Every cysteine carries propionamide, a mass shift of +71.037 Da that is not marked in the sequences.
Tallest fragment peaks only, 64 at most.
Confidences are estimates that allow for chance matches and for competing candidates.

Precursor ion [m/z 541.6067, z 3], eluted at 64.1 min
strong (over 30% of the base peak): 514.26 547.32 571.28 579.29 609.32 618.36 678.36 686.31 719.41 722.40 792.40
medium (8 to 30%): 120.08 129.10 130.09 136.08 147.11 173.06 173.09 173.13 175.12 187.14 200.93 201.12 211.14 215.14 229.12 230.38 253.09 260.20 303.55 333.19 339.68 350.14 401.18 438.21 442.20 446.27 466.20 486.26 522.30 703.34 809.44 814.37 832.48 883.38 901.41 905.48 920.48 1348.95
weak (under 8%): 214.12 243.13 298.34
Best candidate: RDELGDQSLSDFLK (confident)
Calculated mass: 1621.7948 Da | Mass error: +2.2 ppm | Bond coverage: 10 of 13 | Observed mass: 1621.798 Da | Order not fixed by the main ion series: R1-E3, D11-F12
Labelled peaks: 120.08 = immonium F | 129.10 = y1-H2O | 130.09 = y1-NH3 | 147.11 = y1 | 173.06 = internal GD | 173.13 = internal SL-CO | 201.12 = internal SL | 215.14 = internal EL-CO | 243.13 = internal EL | 260.20 = y2 | 350.14 = internal SDF | 401.18 = b3 | 442.20 = b8-H2O++ | 514.26 = b4 | 522.30 = y4 | 571.28 = b5 | 609.32 = y5 | 686.31 = b6 | 722.40 = y6 | 792.40 = y7-NH3 | 809.44 = y7 | 814.37 = b7 | 883.38 = b8-H2O | 901.41 = b8 | 920.48 = y8-NH3
Apparently also in the isolation window: DHGGVIVNITATLGTR (3+, m/z 541.96): 175.12 = y1 | 253.09 = b2 | 333.19 = y3 | 446.27 = y4 | 466.20 = b5 | 547.32 = y5 | 579.29 = b6 | 618.36 = y6 | 678.36 = b7 | 719.41 = y7 | 832.48 = y8 | 905.48 = b9

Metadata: Sampled organism(s): Bos taurus. Conditions of this sample: strain: German Holstein; material: kidney cortex and medulla; medium: total mixed ration, 15% crude protein. Enzymatic digestion was performed using trypsin. Instrument = Q Exactive HF.